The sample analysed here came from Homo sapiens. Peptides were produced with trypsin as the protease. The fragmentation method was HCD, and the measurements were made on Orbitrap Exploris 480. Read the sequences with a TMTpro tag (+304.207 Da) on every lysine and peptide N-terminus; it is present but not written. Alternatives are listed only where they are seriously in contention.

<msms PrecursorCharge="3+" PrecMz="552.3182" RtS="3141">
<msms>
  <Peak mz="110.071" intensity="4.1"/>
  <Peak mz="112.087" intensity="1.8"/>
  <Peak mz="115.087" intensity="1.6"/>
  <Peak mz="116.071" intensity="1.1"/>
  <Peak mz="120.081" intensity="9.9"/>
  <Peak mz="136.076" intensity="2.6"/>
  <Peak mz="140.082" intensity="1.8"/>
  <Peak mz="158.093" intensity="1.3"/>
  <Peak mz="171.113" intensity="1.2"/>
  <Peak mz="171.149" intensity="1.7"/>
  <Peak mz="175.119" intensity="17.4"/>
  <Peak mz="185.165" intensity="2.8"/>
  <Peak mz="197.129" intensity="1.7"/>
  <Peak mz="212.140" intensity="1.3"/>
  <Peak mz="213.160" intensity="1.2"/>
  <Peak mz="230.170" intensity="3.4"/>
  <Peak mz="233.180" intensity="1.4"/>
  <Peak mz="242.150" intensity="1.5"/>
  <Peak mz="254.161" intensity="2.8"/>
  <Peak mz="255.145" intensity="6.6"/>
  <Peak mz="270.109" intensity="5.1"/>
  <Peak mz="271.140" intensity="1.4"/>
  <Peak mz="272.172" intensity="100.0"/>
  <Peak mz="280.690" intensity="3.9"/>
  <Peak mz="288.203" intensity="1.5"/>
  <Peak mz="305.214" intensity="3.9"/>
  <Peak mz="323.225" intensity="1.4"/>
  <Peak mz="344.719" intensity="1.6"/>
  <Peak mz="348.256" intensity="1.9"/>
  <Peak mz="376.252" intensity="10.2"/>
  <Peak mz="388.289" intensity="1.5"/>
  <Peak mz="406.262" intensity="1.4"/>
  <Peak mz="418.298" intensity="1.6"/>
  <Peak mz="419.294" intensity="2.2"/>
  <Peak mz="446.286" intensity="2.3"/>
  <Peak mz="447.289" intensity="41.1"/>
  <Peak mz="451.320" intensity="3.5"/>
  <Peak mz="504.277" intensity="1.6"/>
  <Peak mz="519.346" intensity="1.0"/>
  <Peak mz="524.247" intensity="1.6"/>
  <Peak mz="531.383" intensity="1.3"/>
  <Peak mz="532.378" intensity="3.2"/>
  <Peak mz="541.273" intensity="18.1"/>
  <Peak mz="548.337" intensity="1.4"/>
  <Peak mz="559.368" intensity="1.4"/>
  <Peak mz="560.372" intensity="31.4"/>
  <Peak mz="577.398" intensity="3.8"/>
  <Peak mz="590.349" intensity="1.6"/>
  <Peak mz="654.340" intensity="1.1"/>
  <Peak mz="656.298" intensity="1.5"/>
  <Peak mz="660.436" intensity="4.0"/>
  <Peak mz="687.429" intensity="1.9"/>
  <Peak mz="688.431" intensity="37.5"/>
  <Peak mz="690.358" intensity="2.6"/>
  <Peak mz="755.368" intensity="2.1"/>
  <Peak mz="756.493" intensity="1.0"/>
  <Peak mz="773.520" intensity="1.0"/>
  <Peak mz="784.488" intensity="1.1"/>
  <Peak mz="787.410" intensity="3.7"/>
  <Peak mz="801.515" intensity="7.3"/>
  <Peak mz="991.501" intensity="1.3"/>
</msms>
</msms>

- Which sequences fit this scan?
  AALQLVVDPGDPR (near certain)

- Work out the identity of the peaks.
  112.087 is imm R-NH3; 158.093 is y1-NH3; 175.119 is y1; 185.165 is LV-CO internal; 213.160 is LV internal; 242.150 is LQ internal; 254.161 is y2-H2O; 255.145 is y2-NH3; 270.109 is DPG internal; 271.140 is y5++; 272.172 is y2; 305.214 is whole tag; 348.256 is a1; 376.252 is b1; 419.294 is a2; 447.289 is b2; 524.247 is y5-NH3; 532.378 is a3; 541.273 is y5; 560.372 is b3; 656.298 is y6; 660.436 is a4; 688.431 is b4; 755.368 is y7; 773.520 is a5; 784.488 is b5-NH3; 801.515 is b5

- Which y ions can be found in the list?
  y1, y2, y5, y6 and y7.

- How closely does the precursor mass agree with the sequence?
  -2.8 ppm, based on a calculated m/z of 552.3198.

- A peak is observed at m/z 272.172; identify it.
  What appears at m/z 272.172 is y2, namely the last 2 residues (PR), charge 1+.